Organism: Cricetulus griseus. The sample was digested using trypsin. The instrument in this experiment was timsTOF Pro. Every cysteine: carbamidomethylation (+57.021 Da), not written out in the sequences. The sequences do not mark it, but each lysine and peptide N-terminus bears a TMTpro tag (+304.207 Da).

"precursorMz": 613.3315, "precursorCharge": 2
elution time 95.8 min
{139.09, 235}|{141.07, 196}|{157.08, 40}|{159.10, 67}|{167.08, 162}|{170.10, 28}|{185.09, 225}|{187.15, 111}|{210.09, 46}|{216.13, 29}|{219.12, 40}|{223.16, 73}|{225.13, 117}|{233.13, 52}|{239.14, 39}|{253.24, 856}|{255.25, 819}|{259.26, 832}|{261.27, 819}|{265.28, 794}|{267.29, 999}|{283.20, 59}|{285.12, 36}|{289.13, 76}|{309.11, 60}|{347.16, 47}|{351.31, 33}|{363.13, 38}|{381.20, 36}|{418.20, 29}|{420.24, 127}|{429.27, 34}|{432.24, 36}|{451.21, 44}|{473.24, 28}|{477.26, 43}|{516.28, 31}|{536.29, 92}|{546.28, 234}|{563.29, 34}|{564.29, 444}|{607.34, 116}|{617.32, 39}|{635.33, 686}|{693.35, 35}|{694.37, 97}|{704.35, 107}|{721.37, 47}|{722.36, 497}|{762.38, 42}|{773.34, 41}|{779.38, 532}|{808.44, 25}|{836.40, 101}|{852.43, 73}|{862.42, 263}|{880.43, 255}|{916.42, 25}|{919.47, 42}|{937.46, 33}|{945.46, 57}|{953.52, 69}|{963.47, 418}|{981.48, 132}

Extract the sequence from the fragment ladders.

The 2+ precursor ion, m/z 613.3315, has neutral mass 1224.648 Da.

For the b series, read from the N-terminus and start from a proton (1.007):
b1 420.24: +419.23 = D with the terminal +304.21
b2 477.26: +57.02 = G
b3 564.29: +87.03 = S
b4 635.33: +71.04 = A
b5 722.36: +87.03 = S
b6 779.38: +57.02 = G
b7 880.43: +101.05 = T
b8 981.48: +101.05 = T
MH+ less water exceeds the last b ion by 226.17, corresponding to a mass that would fit L/I + L/I

What the steps support is DGSASGTT[226.17 Da]; they leave the rest open.

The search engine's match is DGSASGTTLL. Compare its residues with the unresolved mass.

- LL: calculated 226.168, observed 226.17
Its calculated mass is 1224.652 Da, and the precursor gives 1224.648.

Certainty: almost certain, 99%
Fragment assignments: internal SGTT (347.16); b1 (420.24); y4-H2O (429.27); b2 (477.26); b3-H2O (546.28); b3 (564.29); a4 (607.34); b4-H2O (617.32); b4 (635.33); a5 (694.37); b5-H2O (704.35); b5 (722.36); b6 (779.38); a7 (852.43); b7-H2O (862.42); b7 (880.43); b8-H2O (963.47); b8 (981.48)